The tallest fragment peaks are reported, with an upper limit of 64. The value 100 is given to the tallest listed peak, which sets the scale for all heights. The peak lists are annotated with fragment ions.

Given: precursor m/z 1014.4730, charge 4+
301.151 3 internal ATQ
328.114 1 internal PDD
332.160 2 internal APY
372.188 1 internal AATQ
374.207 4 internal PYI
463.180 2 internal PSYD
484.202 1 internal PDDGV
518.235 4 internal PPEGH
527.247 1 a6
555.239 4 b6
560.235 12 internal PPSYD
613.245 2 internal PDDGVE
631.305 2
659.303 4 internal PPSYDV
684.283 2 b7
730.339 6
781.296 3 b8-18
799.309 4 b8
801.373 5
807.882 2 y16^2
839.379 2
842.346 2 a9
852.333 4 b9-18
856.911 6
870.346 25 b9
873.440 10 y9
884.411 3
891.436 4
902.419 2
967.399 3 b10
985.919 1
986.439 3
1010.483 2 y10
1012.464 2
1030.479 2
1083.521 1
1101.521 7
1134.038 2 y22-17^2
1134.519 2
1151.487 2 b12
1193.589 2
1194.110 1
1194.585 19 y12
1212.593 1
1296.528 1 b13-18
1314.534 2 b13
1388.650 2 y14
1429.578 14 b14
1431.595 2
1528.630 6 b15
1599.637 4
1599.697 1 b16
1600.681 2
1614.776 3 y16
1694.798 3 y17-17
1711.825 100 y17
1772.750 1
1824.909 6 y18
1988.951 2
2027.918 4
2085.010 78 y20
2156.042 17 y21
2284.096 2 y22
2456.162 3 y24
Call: APDDGVEDAPPSYDVAATQAPYIPPEGHPSHPSSSPTAAR
Chance of being right: 98%
Mods: none; Molecular formula: C176H260N48O63; Mass error: +0.3 ppm; Intensity explained: 84%; Cleavages seen: 20 of 39; Source protein: MINDY deubiquitinase domain-containing protein (SMACR_04097, A0A8S8ZK77); Location: 933-972; Taxon: Sordaria macrospora; Measured neutral mass: 4053.863 Da; Residues whose order the peaks leave open: A1-V6, P11-S12, A17-T18, P21-Y22, P25-E26, G27-H28, P29-S30, P32-R40

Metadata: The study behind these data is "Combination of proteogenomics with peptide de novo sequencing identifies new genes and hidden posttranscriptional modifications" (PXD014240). The sample material stems from Sordaria macrospora. Recorded for this sample: strain: R19027 (wild type); genotype: wild type; genome: PRJNA391581; material: mycelium; time: 7 days; medium: BMM liquid medium; method: trypsin digestion, pH 8. Protease used: trypsin.